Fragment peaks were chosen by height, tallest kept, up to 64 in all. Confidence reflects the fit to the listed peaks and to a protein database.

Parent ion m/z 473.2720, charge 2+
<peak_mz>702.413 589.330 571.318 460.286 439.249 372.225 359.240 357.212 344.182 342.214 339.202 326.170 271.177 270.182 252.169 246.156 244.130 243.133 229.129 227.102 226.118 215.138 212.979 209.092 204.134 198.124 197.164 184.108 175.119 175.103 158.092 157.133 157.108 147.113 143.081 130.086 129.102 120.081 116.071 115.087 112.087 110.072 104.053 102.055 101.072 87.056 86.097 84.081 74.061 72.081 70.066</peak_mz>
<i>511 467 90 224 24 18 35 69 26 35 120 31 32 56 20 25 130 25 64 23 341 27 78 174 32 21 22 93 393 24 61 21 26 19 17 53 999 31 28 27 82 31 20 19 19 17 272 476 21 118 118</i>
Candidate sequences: {"DKLETLAR": "99%"}
Chemical formula: C40H72N12O14 | Error: +0.4 ppm | Intensity explained: 63% | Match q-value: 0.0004 | Measured neutral mass: 944.529 Da
What each peak is: [(175.119, "y1"), (246.156, "y2"), (359.240, "y3"), (460.286, "y4"), (589.330, "y5"), (702.413, "y6"), (244.130, "b2"), (357.212, "b3"), (157.108, "y1-H2O"), (158.092, "y1-NH3"), (229.129, "y2-NH3"), (342.214, "y3-NH3"), (571.318, "y5-H2O"), (226.118, "b2-H2O"), (227.102, "b2-NH3"), (339.202, "b3-H2O"), (215.138, "internal TL"), (243.133, "internal LE"), (326.170, "internal LET-H2O"), (344.182, "internal LET"), (74.061, "immonium T"), (84.081, "immonium K-NH3"), (86.097, "immonium L/I"), (102.055, "immonium E"), (112.087, "immonium R-NH3")]

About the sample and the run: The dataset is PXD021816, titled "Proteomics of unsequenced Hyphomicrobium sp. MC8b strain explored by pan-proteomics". The sample originates from Hyphomicrobium sp. MC8b. Recorded for this sample: strain: MC8b; material: cells; medium: mineral minimal medium; time: exponential phase; genome: PRJEB40967. The proteins were cleaved with trypsin. Acquisition was done on Q Exactive HF.